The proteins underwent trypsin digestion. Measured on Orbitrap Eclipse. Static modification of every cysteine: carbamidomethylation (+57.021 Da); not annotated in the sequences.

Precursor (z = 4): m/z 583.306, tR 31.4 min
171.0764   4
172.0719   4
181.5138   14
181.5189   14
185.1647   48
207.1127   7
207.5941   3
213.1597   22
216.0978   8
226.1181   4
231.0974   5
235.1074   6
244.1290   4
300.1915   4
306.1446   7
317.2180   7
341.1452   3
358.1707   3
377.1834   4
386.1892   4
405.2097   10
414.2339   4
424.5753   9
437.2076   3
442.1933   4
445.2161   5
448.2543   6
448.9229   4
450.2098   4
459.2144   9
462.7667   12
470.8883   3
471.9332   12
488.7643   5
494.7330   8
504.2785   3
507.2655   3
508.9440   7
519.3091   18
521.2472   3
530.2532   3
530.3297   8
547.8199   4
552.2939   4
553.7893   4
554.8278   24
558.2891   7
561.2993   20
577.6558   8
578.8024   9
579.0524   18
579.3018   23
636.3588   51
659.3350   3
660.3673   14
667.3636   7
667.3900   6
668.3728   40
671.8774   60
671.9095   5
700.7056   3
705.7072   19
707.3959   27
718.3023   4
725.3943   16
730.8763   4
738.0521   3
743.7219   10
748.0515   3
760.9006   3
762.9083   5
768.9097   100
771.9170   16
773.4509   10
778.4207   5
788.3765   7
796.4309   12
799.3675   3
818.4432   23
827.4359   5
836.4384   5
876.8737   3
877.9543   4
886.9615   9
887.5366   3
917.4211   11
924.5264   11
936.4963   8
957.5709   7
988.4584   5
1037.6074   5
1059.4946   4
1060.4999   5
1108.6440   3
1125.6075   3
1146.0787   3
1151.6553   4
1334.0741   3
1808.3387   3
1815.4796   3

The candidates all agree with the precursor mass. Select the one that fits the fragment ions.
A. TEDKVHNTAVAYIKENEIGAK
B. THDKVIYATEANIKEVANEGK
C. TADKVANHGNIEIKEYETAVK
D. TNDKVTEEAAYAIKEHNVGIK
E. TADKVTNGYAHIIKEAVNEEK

Option D.

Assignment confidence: 0.99
Fragment assignments: 207.11 AY-CO internal, 216.10 b2, 231.10 TE internal, 235.11 AY internal, 244.13 DK internal, 300.19 y3-NH3, 306.14 AAY internal, 317.22 y3, 358.17 NDK internal, 377.18 AAYA internal, 424.58 y11³⁺, 442.19 b4-NH3, 448.25 y12³⁺, 450.21 b8-H2O²⁺, 462.77 y8²⁺, 471.93 y13³⁺, 494.73 b9²⁺, 519.31 y9²⁺, 521.25 b10-H2O²⁺, 530.25 b10²⁺, 530.33 y5, 554.83 y10²⁺, 558.29 b5, 578.80 parent-H2O⁴⁺, 579.05 parent-NH3⁴⁺, 579.30 parent-NH3⁴⁺+i, 636.36 y11²⁺, 659.34 b6, 667.36 y18³⁺, 667.39 y6, 671.88 y12²⁺, 705.71 y19³⁺, 707.40 y13²⁺, 743.72 y20³⁺, 762.91 y14-H2O²⁺, 771.92 y14²⁺, 778.42 y7-H2O, 788.38 b7, 796.43 y7, 827.44 y15-H2O²⁺, 836.44 y15²⁺, 877.95 y16-H2O²⁺, 886.96 y16²⁺, 917.42 b8, 924.53 y8, 936.50 y17²⁺, 988.46 b9, 1037.61 y9, 1059.49 b10, 1060.50 b10+i, 1108.64 y10
Further peaks fit a co-eluting peptide: IVSNPSGHALLVGVGGSGK (3+, m/z 583.66): 213.16 b2, 405.21 y5, 414.23 b4, 504.28 y6, 561.30 y7, 660.37 y8, 773.45 y9, 957.57 y11, 1151.66 y13